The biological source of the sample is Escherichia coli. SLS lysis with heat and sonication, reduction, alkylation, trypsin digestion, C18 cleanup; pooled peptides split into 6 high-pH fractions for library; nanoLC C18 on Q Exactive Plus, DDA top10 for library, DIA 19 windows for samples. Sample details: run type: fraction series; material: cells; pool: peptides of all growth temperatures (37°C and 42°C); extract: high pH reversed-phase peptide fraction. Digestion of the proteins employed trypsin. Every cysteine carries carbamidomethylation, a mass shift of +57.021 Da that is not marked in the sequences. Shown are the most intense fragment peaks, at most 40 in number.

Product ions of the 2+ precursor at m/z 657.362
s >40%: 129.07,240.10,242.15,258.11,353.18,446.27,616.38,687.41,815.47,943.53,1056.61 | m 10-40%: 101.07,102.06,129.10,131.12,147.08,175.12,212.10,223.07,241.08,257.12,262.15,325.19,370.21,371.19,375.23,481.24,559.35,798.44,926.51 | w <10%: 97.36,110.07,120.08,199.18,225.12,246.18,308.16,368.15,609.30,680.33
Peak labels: 101.07 [Q immonium] | 102.06 [a1] | 129.07 [internal AG] | 175.12 [y1] | 240.10 [b2-H2O] | 241.08 [b2-NH3] | 242.15 [internal QL] | 257.12 [internal QQ] | 258.11 [b2] | 262.15 [y2] | 353.18 [b3-H2O] | 370.21 [internal QLQ] | 371.19 [b3] | 375.23 [y3] | 446.27 [y4] | 481.24 [b4-H2O] | 559.35 [y5] | 609.30 [b5-H2O] | 616.38 [y6] | 680.33 [b6-H2O] | 687.41 [y7] | 798.44 [y8-NH3] | 815.47 [y8] | 926.51 [y9-NH3] | 943.53 [y9] | 1056.61 [y10]
Ranking: {"EQLQQAGLALSR": "very high, 99%"}
Modified residues: none | Theoretical neutral mass: 1312.7099 Da | Backbone bonds with an ion: 10 of 11 | Organism: Escherichia coli | Neutral mass: 1312.709 Da | Order not fixed by the main ion series: E1-Q2